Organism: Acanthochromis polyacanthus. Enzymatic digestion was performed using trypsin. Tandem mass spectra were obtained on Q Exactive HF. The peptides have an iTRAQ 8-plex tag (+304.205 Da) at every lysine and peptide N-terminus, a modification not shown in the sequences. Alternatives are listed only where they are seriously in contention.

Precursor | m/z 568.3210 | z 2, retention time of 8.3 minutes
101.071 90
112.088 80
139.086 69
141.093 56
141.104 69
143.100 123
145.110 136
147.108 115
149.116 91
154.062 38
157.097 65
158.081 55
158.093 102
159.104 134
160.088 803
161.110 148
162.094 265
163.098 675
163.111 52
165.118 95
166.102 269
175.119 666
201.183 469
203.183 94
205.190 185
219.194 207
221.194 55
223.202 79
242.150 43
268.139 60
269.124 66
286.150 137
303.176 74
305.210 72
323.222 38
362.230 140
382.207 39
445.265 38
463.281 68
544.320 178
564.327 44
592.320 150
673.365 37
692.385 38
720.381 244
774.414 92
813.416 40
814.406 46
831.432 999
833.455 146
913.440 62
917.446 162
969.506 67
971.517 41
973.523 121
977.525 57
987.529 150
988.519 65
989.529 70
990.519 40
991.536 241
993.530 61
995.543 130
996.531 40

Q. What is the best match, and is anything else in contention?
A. GTEQLQR
Match probability: 0.99

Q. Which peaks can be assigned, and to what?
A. immonium Q 101.071 | immonium R-NH3 112.088 | y_1-NH3 158.093 | y_1 175.119 | y_2-NH3 286.150 | y_2 303.176 | cleaved tag 305.210 | b_1 362.230 | b_2-H2O 445.265 | b_2 463.281 | y_4 544.320 | a_3 564.327 | b_3 592.320 | y_5 673.365 | a_4 692.385 | b_4 720.381 | y_6 774.414 | b_5 833.455

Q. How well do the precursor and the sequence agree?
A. The deviation from the calculated m/z of 568.3223 is -2.2 ppm.